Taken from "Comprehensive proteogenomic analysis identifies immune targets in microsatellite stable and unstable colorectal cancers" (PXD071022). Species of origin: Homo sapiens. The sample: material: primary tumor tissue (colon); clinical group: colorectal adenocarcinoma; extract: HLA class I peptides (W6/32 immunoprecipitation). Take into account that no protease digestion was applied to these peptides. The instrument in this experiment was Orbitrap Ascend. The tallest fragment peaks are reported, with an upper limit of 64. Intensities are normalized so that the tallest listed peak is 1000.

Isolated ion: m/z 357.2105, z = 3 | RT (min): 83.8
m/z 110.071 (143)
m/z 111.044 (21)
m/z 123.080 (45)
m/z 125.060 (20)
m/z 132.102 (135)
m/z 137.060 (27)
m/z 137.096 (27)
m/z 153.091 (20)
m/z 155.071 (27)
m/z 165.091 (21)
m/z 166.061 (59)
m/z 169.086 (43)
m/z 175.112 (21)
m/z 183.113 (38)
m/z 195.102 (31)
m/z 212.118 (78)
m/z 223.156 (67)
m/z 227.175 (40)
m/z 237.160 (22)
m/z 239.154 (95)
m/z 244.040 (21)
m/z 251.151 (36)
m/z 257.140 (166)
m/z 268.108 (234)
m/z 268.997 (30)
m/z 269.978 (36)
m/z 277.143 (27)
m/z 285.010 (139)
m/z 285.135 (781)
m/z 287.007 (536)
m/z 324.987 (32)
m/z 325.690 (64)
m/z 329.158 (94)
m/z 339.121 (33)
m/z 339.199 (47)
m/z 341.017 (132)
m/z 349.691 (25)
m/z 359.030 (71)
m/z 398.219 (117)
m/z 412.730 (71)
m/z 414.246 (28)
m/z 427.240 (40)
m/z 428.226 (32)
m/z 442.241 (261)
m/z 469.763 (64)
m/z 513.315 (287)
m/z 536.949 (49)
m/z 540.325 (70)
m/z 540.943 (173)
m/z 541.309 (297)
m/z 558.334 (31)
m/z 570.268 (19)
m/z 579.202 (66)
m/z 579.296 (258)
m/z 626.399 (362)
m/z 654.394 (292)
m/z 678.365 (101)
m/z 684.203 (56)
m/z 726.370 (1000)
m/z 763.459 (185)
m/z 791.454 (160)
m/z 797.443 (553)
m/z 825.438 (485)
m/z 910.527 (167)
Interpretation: FHIGDRVLI
Estimated probability: 0.99
Mods: none
Theoretical neutral mass: 1068.6080 Da
Error: +1.5 ppm
Matched intensity: 48%
Source protein: Centrosome-associated protein 350 (CEP350, Q5VT06)
Location: 2497-2505
Order not fixed by the main ion series: F1-H2, G4-D5
Marked peaks: b6 = 726.370, b2 = 285.135, a7 = 797.443, b7 = 825.438, y6-H2O = 654.394, IGDR internal = 442.241, a2 = 257.140, immonium H = 110.071, y1 = 132.102, b3 = 398.219, GDR internal = 329.158, b8²⁺ = 469.763, y2-H2O = 227.175, GDRV internal = 428.226, b5 = 570.268